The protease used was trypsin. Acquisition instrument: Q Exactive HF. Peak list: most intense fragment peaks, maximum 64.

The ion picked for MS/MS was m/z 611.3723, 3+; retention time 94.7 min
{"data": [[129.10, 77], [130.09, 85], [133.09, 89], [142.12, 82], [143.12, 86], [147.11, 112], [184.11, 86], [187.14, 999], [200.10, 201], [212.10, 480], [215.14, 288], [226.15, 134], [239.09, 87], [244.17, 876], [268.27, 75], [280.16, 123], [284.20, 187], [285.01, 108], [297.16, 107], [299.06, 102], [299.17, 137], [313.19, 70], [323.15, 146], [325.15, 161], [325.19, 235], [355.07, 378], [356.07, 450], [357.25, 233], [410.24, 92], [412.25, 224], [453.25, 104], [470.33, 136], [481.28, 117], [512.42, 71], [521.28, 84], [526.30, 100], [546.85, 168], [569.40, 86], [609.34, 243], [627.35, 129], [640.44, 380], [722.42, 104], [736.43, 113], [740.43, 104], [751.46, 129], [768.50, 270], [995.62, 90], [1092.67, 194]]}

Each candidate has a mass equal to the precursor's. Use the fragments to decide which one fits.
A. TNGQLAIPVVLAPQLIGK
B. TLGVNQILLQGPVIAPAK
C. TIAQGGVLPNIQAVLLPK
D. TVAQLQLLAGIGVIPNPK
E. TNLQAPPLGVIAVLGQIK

C; TIAQGGVLPNIQAVLLPK.

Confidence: firm
Peak annotations:
  147.11 y1 +K
  244.17 y2 +P
  357.25 y3 +L
  470.33 y4 +L
  569.40 y5 +V
  640.44 y6 +A
  768.50 y7 +Q
  995.62 y9 +NI
  1092.67 y10 +P
  546.85 y10^2
  215.14 b2 +TI
  627.35 b7
  740.43 b8 +L
  129.10 y1-18
  130.09 y1-17
  226.15 y2-18
  751.46 y7-17
  453.25 b5-18
  609.34 b7-18
  722.42 b8-18
  187.14 a2
  184.11 PN-28 internal
  200.10 AQ internal
  212.10 PN internal
  284.20 AVL internal
  313.19 IAQ internal
  325.19 LPN internal
  412.25 IQAV internal